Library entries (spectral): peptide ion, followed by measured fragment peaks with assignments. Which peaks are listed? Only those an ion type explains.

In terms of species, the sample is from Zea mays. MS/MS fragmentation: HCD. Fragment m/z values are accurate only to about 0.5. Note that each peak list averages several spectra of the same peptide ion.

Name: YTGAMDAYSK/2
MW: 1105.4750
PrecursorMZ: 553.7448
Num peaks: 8
265.16 177 b2
397.30 278 y3
496.36 174 a5
583.38 206 y5
714.45 255 y6
842.50 999 y8
843.47 261 y8 isotope
943.52 339 y9
How sure: very strong

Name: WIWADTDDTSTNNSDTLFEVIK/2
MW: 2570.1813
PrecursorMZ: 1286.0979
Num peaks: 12
486.19 910 b3
488.23 753 y4
557.21 627 b4
635.31 999 y5
748.41 375 y6
849.45 600 y7
1165.60 505 y10
1279.60 466 y11
1380.70 421 y12
1467.76 542 y13
1468.75 397 y13 isotope
1568.82 335 y14
How sure: very strong